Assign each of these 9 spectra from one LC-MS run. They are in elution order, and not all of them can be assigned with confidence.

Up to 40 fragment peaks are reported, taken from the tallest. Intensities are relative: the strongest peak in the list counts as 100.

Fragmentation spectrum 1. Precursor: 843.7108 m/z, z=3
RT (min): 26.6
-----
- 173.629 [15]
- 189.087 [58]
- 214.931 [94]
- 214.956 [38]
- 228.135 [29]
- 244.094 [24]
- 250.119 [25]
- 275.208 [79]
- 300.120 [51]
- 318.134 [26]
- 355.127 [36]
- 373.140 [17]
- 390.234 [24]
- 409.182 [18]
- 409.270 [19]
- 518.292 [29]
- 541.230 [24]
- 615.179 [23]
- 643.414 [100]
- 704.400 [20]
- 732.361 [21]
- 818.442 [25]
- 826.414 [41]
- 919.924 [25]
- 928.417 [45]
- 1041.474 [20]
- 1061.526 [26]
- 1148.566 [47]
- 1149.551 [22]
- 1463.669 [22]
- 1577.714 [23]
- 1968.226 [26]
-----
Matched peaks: 275.208 is y2, 189.087 is b2, 300.120 is b3-H2O, 1148.566 is y10, 518.292 is y4, 228.135 is NI internal, 318.134 is b3, 1061.526 is y9, 818.442 is y7, 244.094 is EN internal, 390.234 is y3, 1577.714 is y14, 1463.669 is y13, 1041.474 is y18++, 704.400 is y6
Top candidate: TSEENINYNSNNSNENSVQDKK isolated at M+1, 0.99

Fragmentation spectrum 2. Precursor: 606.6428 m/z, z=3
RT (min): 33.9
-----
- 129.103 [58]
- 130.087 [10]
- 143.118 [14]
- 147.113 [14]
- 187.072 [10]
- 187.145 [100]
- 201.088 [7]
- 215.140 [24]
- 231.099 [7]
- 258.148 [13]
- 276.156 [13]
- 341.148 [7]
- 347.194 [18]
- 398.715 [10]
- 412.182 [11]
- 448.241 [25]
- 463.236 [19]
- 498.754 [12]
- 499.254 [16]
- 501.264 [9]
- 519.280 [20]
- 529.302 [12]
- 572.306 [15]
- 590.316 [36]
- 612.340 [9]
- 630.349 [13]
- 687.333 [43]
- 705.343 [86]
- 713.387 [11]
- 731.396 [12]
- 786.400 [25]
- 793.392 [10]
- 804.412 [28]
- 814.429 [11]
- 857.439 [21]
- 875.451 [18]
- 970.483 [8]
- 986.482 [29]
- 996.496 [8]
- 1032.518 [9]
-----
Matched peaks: 187.145 is a2, 129.103 is y1-H2O, 687.333 is y7, 590.316 is y6, 986.482 is y10, 448.241 is y4, 786.400 is y8, 215.140 is b2, 857.439 is y9, 519.280 is y5, 347.194 is y3, 572.306 is y6-H2O, 147.113 is y1, 258.148 is y2-H2O, 630.349 is b6, 276.156 is y2, 731.396 is b7, 529.302 is b5, 713.387 is b7-H2O, 814.429 is b8-H2O, 793.392 is y16-H2O++, 130.087 is y1-NH3, 187.072 is GE internal, 612.340 is b6-H2O, 501.264 is y5-H2O, 1032.518 is b10, 231.099 is ET internal, 201.088 is EA internal, 341.148 is D[-18.0106]AAT internal
Top candidate: TLKGETTTEAVD[-18.0106]AATAEK, 0.45; alternatively TLKGETTTE[-18.0106]AVDAATAEK, 0.30; alternatively TLKGETTT[-18.0106]EAVDAATAEK, 0.10

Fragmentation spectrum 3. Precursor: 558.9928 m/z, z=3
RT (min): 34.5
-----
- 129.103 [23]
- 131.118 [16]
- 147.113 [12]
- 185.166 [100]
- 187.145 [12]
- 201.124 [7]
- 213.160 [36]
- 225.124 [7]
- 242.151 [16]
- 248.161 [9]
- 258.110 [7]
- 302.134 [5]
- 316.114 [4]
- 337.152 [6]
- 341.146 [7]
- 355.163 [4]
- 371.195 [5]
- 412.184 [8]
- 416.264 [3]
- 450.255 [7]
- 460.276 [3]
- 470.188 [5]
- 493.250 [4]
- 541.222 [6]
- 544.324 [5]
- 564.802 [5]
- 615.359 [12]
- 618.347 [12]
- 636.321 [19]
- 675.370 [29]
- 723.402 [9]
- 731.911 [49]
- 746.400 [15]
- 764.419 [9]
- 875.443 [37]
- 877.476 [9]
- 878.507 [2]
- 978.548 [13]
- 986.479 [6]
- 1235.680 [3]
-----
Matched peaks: 185.166 is a2, 731.911 is y13++, 213.160 is b2, 675.370 is y12++, 129.103 is y1-H2O, 636.321 is y6, 746.400 is y7-H2O, 978.548 is y9, 147.113 is y1, 618.347 is y11++, 248.161 is y2, 723.402 is y13-NH3++, 764.419 is y7, 450.255 is y4, 1235.680 is y11
Top candidate: LVINGK[+72.0211]TLKGETTTK, 0.75

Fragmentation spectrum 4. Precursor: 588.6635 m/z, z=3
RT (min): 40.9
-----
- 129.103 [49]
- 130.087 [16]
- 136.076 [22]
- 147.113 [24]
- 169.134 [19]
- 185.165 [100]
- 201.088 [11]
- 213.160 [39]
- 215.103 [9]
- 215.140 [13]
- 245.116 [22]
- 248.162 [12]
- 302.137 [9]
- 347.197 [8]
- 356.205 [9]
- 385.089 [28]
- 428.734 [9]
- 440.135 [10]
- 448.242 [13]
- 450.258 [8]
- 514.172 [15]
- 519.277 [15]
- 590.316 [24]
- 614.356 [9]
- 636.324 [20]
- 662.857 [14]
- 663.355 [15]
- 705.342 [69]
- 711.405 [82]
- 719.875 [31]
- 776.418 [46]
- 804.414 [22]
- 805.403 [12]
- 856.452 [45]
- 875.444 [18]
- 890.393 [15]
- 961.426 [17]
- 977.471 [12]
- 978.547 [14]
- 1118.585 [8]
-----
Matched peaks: 711.405 is y6, 129.103 is y1-H2O, 856.452 is b7, 147.113 is y1, 130.087 is y1-NH3, 356.205 is y6++, 614.356 is y5, 428.734 is b7++, 347.197 is y6-H2O++
Top candidate: ILRESEQPVPPQLEK isolated at M+1, 0.85

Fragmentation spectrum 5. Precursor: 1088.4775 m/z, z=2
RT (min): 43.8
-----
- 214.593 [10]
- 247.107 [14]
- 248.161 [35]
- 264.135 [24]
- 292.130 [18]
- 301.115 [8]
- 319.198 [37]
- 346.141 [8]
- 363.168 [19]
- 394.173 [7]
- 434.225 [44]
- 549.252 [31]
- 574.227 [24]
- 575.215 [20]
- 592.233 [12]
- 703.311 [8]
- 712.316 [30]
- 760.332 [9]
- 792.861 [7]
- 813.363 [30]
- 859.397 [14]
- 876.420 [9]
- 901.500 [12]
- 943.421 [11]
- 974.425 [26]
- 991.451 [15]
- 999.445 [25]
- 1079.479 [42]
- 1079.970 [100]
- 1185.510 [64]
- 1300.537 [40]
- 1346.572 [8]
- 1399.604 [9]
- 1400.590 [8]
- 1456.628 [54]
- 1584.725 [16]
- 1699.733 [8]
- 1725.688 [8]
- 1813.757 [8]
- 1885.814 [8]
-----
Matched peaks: 1079.970 is precursor-NH3++, 1185.510 is y10, 1456.628 is y13, 434.225 is y4, 1079.479 is precursor-H2O++, 1300.537 is y11, 319.198 is y3, 248.161 is y2, 549.252 is y5, 813.363 is y7, 712.316 is y6, 974.425 is b9-NH3, 999.445 is y8, 574.227 is b5-H2O, 264.135 is a2, 575.215 is b5-NH3, 363.168 is b3, 292.130 is b2, 1584.725 is y14, 991.451 is b9, 859.397 is b8-NH3, 592.233 is b5, 760.332 is b7-NH3, 876.420 is b8, 1399.604 is y12, 1346.572 is b12-NH3, 301.115 is AND internal, 703.311 is b6-NH3, 346.141 is b3-NH3, 1699.733 is y15, 792.861 is y14++
Top candidate: QYANDKGVDGEWTYDDATK, 0.75

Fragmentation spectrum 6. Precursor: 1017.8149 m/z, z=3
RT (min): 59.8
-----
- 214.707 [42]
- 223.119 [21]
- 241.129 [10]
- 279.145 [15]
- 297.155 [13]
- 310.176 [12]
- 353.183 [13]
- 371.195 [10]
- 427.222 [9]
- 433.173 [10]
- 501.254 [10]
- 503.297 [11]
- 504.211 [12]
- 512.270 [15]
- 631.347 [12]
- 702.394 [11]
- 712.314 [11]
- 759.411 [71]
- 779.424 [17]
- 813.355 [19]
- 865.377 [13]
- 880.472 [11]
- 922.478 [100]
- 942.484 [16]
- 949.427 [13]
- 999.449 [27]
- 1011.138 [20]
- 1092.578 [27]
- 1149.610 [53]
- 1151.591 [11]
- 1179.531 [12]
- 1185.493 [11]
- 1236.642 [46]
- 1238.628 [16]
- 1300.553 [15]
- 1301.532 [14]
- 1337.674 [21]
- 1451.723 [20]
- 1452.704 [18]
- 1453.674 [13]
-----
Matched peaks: 922.478 is y8, 759.411 is y7, 1149.610 is y11, 1236.642 is y12, 1092.578 is y10, 1337.674 is y13, 1011.138 is precursor-H2O+++, 1451.723 is y14, 865.377 is b8, 504.211 is b5-H2O, 1179.531 is b12, 631.347 is y5, 702.394 is y6, 503.297 is y4, 433.173 is b4-H2O
Top candidate: ETYGAQNTSGGIYGAQNTSGGIYGAQNTLR isolated at M+2, 0.90

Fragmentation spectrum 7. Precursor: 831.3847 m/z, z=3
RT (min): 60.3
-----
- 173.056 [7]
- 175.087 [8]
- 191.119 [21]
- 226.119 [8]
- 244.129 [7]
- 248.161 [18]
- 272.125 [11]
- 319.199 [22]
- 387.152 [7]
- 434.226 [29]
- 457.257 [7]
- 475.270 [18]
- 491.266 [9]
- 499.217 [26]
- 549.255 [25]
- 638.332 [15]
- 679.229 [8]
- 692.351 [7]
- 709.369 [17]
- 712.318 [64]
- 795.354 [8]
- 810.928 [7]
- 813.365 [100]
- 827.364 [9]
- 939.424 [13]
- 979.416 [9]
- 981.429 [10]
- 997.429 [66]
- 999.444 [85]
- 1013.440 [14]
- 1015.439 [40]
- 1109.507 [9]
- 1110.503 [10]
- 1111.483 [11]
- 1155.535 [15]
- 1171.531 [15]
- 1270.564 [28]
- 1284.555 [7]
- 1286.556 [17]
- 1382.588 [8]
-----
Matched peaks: -
Top candidate: none found

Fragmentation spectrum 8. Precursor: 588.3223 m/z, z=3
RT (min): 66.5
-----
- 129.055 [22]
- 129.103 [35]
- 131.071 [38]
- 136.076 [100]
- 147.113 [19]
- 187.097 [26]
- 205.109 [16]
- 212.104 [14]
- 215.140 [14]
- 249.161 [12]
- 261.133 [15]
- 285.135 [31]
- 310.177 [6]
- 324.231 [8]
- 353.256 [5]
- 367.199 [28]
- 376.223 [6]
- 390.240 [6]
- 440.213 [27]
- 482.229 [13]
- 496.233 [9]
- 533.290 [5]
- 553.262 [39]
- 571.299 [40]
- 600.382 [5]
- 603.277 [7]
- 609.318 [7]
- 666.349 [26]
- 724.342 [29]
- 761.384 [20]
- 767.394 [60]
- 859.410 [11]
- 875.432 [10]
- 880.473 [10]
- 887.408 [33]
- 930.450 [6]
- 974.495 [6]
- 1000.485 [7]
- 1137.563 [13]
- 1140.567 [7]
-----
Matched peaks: 136.076 is imm. Y, 129.103 is y1-H2O, 761.384 is y6, 147.113 is y1, 1137.563 is y9, 875.432 is y7, 324.231 is PLL internal, 974.495 is y8, 376.223 is IYV internal, 390.240 is LIY internal, 533.290 is y4
Top candidate: MGPLLIYVNPMEKEK isolated at M+1, 0.90

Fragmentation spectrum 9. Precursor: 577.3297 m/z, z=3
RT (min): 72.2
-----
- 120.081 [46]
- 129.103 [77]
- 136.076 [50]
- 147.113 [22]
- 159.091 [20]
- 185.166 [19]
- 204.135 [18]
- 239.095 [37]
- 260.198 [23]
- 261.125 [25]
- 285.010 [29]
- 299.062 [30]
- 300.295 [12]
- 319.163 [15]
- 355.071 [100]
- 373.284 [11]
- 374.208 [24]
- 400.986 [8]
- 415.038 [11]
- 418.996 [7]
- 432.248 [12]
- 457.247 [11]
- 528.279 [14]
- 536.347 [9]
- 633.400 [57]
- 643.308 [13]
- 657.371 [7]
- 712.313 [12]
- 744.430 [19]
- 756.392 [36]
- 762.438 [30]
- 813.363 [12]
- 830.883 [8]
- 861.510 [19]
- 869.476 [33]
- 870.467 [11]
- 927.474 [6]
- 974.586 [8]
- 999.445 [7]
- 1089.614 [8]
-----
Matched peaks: 129.103 is y1-H2O, 633.400 is y5, 136.076 is imm. Y, 756.392 is b7, 869.476 is b8, 762.438 is y6, 374.208 is PYI internal, 260.198 is y2, 147.113 is y1, 861.510 is y7, 744.430 is y6-H2O, 528.279 is b5, 373.284 is y3, 536.347 is y4, 974.586 is y8, 1089.614 is y9
Top candidate: LN[+0.9840]GKNLDLVEPYILK, 0.85; alternatively LNGKN[+0.9840]LDLVEPYILK, 0.10

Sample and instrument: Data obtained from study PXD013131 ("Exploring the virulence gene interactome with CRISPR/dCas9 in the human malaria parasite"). Derived from Plasmodium falciparum 3D7. Sample details: strain: 3D7. Digestion: trypsin. MS/MS on Q Exactive HF-X, fragmentation by HCD.